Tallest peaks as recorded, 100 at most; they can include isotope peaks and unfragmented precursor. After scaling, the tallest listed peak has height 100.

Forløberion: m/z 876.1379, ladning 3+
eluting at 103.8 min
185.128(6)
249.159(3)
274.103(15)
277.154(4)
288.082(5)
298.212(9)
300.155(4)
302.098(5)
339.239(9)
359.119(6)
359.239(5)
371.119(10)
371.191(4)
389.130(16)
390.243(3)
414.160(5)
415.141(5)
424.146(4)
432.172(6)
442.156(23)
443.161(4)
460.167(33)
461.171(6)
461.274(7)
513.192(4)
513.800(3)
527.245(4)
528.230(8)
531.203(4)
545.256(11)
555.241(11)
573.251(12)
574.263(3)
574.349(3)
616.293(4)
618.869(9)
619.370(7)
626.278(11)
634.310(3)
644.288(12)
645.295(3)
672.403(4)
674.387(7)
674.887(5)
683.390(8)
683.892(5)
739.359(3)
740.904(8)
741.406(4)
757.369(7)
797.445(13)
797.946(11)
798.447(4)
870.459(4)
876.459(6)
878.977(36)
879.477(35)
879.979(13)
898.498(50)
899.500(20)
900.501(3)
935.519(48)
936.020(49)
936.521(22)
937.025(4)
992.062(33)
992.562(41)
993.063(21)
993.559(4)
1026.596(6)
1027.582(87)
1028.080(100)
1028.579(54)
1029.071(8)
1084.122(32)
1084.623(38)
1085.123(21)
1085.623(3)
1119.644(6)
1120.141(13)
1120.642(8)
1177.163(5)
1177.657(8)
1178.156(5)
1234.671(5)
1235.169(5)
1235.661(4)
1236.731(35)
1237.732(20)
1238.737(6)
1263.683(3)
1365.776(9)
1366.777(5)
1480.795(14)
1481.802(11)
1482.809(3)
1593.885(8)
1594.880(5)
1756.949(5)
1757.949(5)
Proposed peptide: TGDDAIAILYLDEPLKPEALEALR
Confidence in the match: high
Other possibilities: none found
Modified residues: none
Chemical formula: C118H192N28O39
Monoisotopic mass: 2625.3901 Da
Share of listed intensity explained: 95%
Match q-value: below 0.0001
Protein: D-3-phosphoglycerate dehydrogenase (Pden_0814, A1B082)
Peak assignments:
m/z 185.128: int AI
m/z 249.159: int LY-CO
m/z 274.103: b3+
m/z 277.154: int LY
m/z 288.082: int GDD
m/z 298.212: int IAI
m/z 300.155: int DAI
m/z 302.098: int DDA
m/z 339.239: int PLK
m/z 359.119: int GDDA
m/z 359.239: y3+
m/z 371.119: b4-H2O+
m/z 371.191: int DAIA
m/z 389.130: b4+
m/z 432.172: a5+
m/z 442.156: b5-H2O+
m/z 443.161: b5-H2O+ iso1
m/z 460.167: b5+
m/z 461.171: b5+ iso1
m/z 461.274: int AILY
m/z 513.800: y9++
m/z 545.256: a6+
m/z 555.241: b6-H2O+
m/z 573.251: b6+
m/z 616.293: a7+
m/z 618.869: y11++
m/z 619.370: y11++ iso1
m/z 626.278: b7-H2O+
m/z 644.288: b7+
m/z 645.295: b7+ iso1
m/z 672.403: y6+
m/z 674.387: y12-H2O++
m/z 674.887: y12-H2O++ iso1
m/z 683.390: y12++
m/z 683.892: y12++ iso1
m/z 739.359: b8-H2O+
m/z 740.904: y13++
m/z 741.406: y13++ iso1
m/z 757.369: b8+
m/z 797.445: y14++
m/z 797.946: y14++ iso1
m/z 798.447: y14++ iso2
m/z 870.459: b9+
m/z 878.977: y15++
m/z 879.477: y15++ iso1
m/z 879.979: y15++ iso2
m/z 898.498: y8+
m/z 899.500: y8+ iso1
m/z 900.501: y8+ iso2
m/z 935.519: y16++
m/z 936.020: y16++ iso1
m/z 936.521: y16++ iso2
m/z 937.025: y16++ iso3
m/z 992.062: y17++
m/z 992.562: y17++ iso1
m/z 993.063: y17++ iso2
m/z 993.559: y17++ iso3
m/z 1026.596: y9+
m/z 1027.582: y18++
m/z 1028.080: y18++ iso1
m/z 1028.579: y18++ iso2
m/z 1084.122: y19++
m/z 1084.623: y19++ iso1
m/z 1085.123: y19++ iso2
m/z 1085.623: y19++ iso3
m/z 1119.644: y20++
m/z 1120.141: y20++ iso1
m/z 1120.642: y20++ iso2
m/z 1177.163: y21++
m/z 1177.657: y21++ iso1
m/z 1178.156: y21++ iso2
m/z 1234.671: y22++
m/z 1235.169: y22++ iso1
m/z 1235.661: y22++ iso2
m/z 1236.731: y11+
m/z 1237.732: y11+ iso1
m/z 1238.737: y11+ iso2
m/z 1365.776: y12+
m/z 1366.777: y12+ iso1
m/z 1480.795: y13+
m/z 1481.802: y13+ iso1
m/z 1482.809: y13+ iso2
m/z 1593.885: y14+
m/z 1594.880: y14+ iso1
m/z 1756.949: y15+
m/z 1757.949: y15+ iso1

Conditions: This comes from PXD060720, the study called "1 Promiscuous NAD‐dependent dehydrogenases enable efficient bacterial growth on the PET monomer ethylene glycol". The sample was taken from Paracoccus denitrificans SD1. Conditions of this sample: material: cells. Enzyme: trypsin. Instrument used: Orbitrap Exploris 480. Fragmentation used: HCD.